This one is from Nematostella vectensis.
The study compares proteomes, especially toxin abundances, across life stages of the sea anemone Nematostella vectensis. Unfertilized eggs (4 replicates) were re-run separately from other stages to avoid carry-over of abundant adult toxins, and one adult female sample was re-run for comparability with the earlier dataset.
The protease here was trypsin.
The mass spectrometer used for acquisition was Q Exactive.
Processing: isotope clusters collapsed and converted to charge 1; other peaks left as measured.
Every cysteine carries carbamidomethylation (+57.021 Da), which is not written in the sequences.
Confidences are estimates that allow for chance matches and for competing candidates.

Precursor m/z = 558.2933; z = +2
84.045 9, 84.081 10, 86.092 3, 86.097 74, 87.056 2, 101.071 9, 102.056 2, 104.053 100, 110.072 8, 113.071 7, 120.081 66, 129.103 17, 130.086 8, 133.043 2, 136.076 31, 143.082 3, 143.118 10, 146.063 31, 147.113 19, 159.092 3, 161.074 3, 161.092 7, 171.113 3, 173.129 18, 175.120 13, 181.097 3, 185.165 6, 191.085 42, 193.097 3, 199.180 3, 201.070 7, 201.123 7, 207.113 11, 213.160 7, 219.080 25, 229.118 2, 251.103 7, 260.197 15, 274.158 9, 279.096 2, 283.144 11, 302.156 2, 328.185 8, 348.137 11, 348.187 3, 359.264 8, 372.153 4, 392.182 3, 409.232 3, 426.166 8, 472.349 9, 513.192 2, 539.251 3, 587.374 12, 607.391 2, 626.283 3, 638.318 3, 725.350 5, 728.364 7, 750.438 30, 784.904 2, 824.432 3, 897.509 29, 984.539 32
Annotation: 84.081 -> Imm-K-NH3; 86.097 -> Imm-L/I; 104.053 -> Imm-M; 120.081 -> Imm-F; 129.103 -> y1-H2O; 130.086 -> y1-NH3; 136.076 -> Imm-Y; 147.113 -> y1; 185.165 -> int LV-CO; 191.085 -> a2; 201.070 -> b2-H2O; 201.123 -> int DL-CO; 213.160 -> int LV; 219.080 -> b2; 229.118 -> int DL; 251.103 -> int YD-CO; 260.197 -> y2; 279.096 -> int YD; 328.185 -> int DLV; 348.137 -> b3-H2O; 359.264 -> y3; 392.182 -> int YDL; 426.166 -> int FYD; 472.349 -> y4; 539.251 -> int FYDL; 587.374 -> y5; 750.438 -> y6; 897.509 -> y7; 984.539 -> y8
First choice: MSFYDLVIK (99%)
Molecular formula: C53H82N10O14S
Calculated mass: 1114.5733 Da
Cleavages seen: 8 of 8
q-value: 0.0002
Order taken from the database: none